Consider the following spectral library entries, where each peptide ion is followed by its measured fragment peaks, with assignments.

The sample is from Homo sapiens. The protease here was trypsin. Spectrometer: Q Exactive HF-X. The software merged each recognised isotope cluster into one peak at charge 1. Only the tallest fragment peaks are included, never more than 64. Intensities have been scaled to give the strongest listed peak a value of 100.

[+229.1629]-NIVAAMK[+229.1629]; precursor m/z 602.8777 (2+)
101.071 3
104.053 7 immonium M
110.071 14
136.076 3
173.150 3
175.119 6
175.156 5
176.160 6
188.160 6
213.275 2
230.170 75 whole tag
239.114 3
248.181 30
257.125 4
272.172 10
287.192 2
288.204 9
303.223 4
315.259 2
316.218 6 a1+
331.218 12
343.254 4
344.213 31 b1+
345.197 2
365.239 5
376.276 28 y1+
393.233 20
429.302 13 a2+
444.302 7
447.313 9
457.297 21 b2+
472.297 5
475.344 4
478.322 3
506.316 18
515.339 5
543.329 3
556.366 18 b3+
559.329 4
560.397 6
578.354 11 y3+
588.356 2
616.351 18
627.403 13 b4+
644.383 15
649.391 18 y4+
689.440 4
698.442 12 b5+
700.456 18
719.401 3
747.391 5
748.459 13 y5+
757.469 5
760.477 3
761.479 3
829.488 4 b6+
861.544 5 y6+
874.565 3
875.450 2
975.593 5
1030.609 3
1047.632 51
1187.720 4
1204.755 100 prec+
Reliability: 99%

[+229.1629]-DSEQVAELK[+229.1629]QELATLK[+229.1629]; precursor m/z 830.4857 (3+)
101.071 2 immonium Q
110.071 7
120.081 2
136.076 2
173.150 2
230.170 20 whole tag
345.196 7 b1+
376.275 11 y1+
382.711 2
430.286 2
439.253 3
472.326 3
473.328 12
489.360 3 y2+
561.272 4 b3+
587.372 2
590.408 5 y3+
610.376 2
661.445 5 y4+
688.420 4
689.331 6 b4+
707.393 2
711.424 2
763.411 3
764.415 10
774.529 4 y5+
788.394 7 b5+
859.434 3 b6+
877.499 4
888.014 2
888.531 2
903.572 3 y6+
918.434 3
988.479 5 b7+
1004.554 7
1031.631 3 y7+
1055.492 3
1101.562 2 b8+
1103.622 5
1133.541 2
1388.887 4 y8+
1430.825 2 a9+
1458.821 6 b9+
1501.973 4 y9+
1546.908 2
1586.880 4 b10+
1631.015 2 y10+
1687.925 2 a11+
1702.054 3 y11+
1715.922 10 b11+
1829.007 5 b12+
1900.042 4 b13+
1929.179 2 y13+
1983.081 2 b14-H2O+
1988.129 2
2001.092 3 b14+
2114.171 2 b15+
2145.256 3 y15+
2260.280 3
2315.299 7
2332.318 34
2444.416 2
2471.424 9
2488.442 100
Reliability: 99%

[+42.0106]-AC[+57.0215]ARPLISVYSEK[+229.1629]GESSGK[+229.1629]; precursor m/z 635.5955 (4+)
101.071 12
102.055 14 immonium E
110.071 25
114.055 6 b1+
115.086 6
119.049 5
120.081 17
133.043 21 immonium C(cam)
136.076 75 immonium Y
159.113 7
175.119 25
183.149 6 int. PL-CO
187.071 14 int. GE
188.159 6
211.144 6 int. PL
213.116 8
213.124 6
230.170 100 whole tag
235.119 6
248.180 6
254.113 7
274.085 15 b2+
343.254 6
358.228 9
371.149 8
376.275 33 y1+
433.297 25 y2+
444.302 10
487.307 6 int. EK[+229.1629]
501.223 22 b4+
520.330 15 y3+
524.257 16
557.386 19
574.341 6 int. SEK[+229.1629]
601.387 7
607.362 23 y4+
614.407 20
631.361 7 y8-H2O++
683.364 12 a6+
709.336 13
711.359 29 b6+
743.449 29
780.417 12
790.416 6
793.425 13 y6+
796.449 18 a7+
822.420 8
824.445 12 b7+
871.509 18
883.480 14 a8+
893.463 47 b8-H2O+
911.476 23 b8+
942.544 11
964.492 8
982.549 29 a9+
1010.546 9 b9+
1115.525 6
1150.685 19 y7+
1211.637 7
1270.644 11
1279.724 10 y8+
1366.758 34 y9+
1529.822 27 y10+
2320.334 8
Reliability: 99%

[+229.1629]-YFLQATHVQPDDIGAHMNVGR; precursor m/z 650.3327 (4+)
101.071 6 immonium Q
110.071 100 immonium H
120.081 6 immonium F
136.076 8 immonium Y
158.092 5 y1-NH3+
171.077 16
175.119 22 y1+
193.108 4
209.140 6 int. HV-CO
230.170 24 whole tag
232.141 6 y2+
237.135 5 int. HV
239.114 4 int. TH
248.181 5
266.125 5 int. GAH
269.107 4 int. HM
270.145 13
272.172 5
301.207 4
328.114 17 int. PDD
331.209 4 y3+
347.183 5
376.276 5
393.233 9 b1+
427.182 5
428.225 4 y4-NH3+
438.162 5
439.146 5
445.252 20 y4+
540.302 19 b2+
576.292 39 y5+
585.325 4
645.339 7
653.386 17 b3+
659.361 13 b9++
713.351 38 y6+
732.396 6
757.429 4
781.445 24 b4+
784.389 8 y7+
813.552 7
841.410 29 y8+
845.485 4
852.483 21 b5+
883.538 9
909.501 5
935.521 12 b6-H2O+
943.598 4
953.530 22 b6+
954.493 7 y9+
1029.602 8
1062.594 10 a7+
1069.520 5 y10+
1072.578 9 b7-H2O+
1090.589 23 b7+
1184.548 4 y11+
1189.658 11 b8+
1281.600 15 y12+
1391.643 11 y13-H2O+
1644.823 12 b12+
1791.938 10
1950.062 14
2931.794 6
3089.918 17
Reliability: 99%

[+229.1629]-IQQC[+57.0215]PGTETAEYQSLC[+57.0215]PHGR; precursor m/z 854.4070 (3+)
101.071 4 immonium Q
102.055 5 immonium E
110.071 3 immonium H
133.043 9 immonium C(cam)
136.076 17 immonium Y
155.082 5 int. PG
173.092 7 int. TA
175.119 7 y1+
181.097 3
195.077 3
201.087 4 int. AE
228.134 4
230.170 9 whole tag
231.098 4 int. TE
232.140 13 y2+
235.119 5 int. PH
238.119 15 int. PGT-H2O
256.128 8 int. PGT
265.116 3
292.129 4 int. YQ
302.134 3 int. ETA
314.134 3
315.260 3 a1+
334.700 5
339.166 3
343.254 10 b1+
352.172 3 y3-NH3+
361.152 5 int. SLC[+57.0215]
367.161 6
369.199 4 y3+
385.171 6 int. PGTE
449.225 7 y4-NH3+
466.252 39 y4+
468.210 12
471.313 20 b2+
571.375 3 a3+
599.371 37 b3+
616.397 11
626.283 20 y5+
668.392 8
731.407 22 a4+
739.367 12 y6+
742.375 4 b4-NH3+
759.402 100 b4+
826.398 42 y7+
913.476 18 b6+
937.431 9 y8-NH3+
954.456 23 y8+
996.513 3 b7-H2O+
1014.525 17 b7+
1117.519 26 y9+
1125.557 7 b8-H2O+
1143.567 9 b8+
1208.591 10
1226.602 11 b9-H2O+
1228.537 3
1244.612 6 b9+
1246.560 19 y10+
1297.640 4 b10-H2O+
1315.646 5 b10+
1317.595 10 y11+
1418.648 9 y12+
1444.691 10 b11+
2463.382 12
Reliability: 99%

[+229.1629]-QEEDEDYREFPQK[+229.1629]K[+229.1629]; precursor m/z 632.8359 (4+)
102.055 3 immonium E
110.071 5
136.076 11 immonium Y
158.092 3
171.076 2
173.149 3
175.119 17
214.141 2
230.170 34 whole tag
248.181 2
262.151 2
304.161 5
330.234 3 a1+
358.229 10 b1+
375.235 2
376.276 17 y1+
390.200 4
454.272 2
487.272 2 b2+
501.246 4
502.249 9
536.308 4
547.320 2
550.231 3
561.272 3
562.286 2
600.872 3
601.388 3
607.796 2
703.347 3 a4+
716.430 4
731.341 9 b4+
762.370 2
763.372 8
802.522 2
860.383 3 b5+
876.459 2
907.537 3
927.435 2
958.645 14 y4+
975.411 20 b6+
1105.650 14
1105.716 5 y5+
1106.478 7
1108.501 2
1108.629 7
1109.041 2
1109.526 10
1164.598 7
1234.758 5 y6+
1265.167 22
1265.647 100
1373.834 2 y7-NH3+
1381.774 2
1397.798 28
1536.895 2 y8-NH3+
1553.921 78 y8+
1668.947 3 y9+
1797.993 10 y10+
1897.100 28
2171.079 3
2219.081 13
2355.182 7
2372.202 35
Reliability: 99%